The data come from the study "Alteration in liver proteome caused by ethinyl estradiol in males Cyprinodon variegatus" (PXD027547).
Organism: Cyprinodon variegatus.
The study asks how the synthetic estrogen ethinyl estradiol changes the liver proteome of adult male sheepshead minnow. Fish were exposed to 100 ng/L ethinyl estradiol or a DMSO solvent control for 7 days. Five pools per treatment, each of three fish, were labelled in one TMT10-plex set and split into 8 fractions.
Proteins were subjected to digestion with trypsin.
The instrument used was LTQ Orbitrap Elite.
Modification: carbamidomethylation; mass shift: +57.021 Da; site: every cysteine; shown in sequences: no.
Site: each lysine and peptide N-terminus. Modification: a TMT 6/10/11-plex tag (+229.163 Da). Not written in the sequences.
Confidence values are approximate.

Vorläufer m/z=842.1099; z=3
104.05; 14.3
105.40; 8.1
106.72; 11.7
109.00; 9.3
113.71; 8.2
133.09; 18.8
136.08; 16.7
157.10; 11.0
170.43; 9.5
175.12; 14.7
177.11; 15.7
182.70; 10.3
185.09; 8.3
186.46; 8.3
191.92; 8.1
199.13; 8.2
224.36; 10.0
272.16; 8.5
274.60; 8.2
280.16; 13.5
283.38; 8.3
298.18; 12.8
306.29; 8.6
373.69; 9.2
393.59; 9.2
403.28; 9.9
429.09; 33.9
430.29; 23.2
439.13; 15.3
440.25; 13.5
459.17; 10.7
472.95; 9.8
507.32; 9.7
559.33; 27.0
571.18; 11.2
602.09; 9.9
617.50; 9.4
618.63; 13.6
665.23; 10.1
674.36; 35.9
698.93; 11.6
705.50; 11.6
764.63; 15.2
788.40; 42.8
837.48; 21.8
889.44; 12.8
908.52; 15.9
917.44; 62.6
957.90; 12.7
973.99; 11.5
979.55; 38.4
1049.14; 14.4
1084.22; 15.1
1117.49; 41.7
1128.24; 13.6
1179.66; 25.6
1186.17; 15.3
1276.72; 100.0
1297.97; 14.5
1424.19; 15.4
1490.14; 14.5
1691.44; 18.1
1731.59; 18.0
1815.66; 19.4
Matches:
- SLEDNEMSLPSLAAAYTTILR 99%
Calculated monoisotopic mass: 2523.3093 Da
Intensity explained: 50%
Bond coverage: 11 of 20
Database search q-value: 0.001
Protein: GTP cyclohydrolase 1 (A0A3Q2DTT9)
Residues: 64-84
Neutral mass: 2523.308 Da
Explained peaks: 175.12 [y1] | 837.48 [y7] | 908.52 [y8] | 979.55 [y9] | 1179.66 [y11] | 1276.72 [y12] | 430.29 [b2] | 559.33 [b3] | 674.36 [b4] | 788.40 [b5] | 917.44 [b6] | 1117.49 [b8-H2O] | 157.10 [internal-PS-CO] | 185.09 [internal-PS] | 272.16 [internal-SLA] | 280.16 [internal-SLP-H2O] | 298.18 [internal-SLP] | 440.25 [internal-PSLAA] | 104.05 [imm M] | 136.08 [imm Y]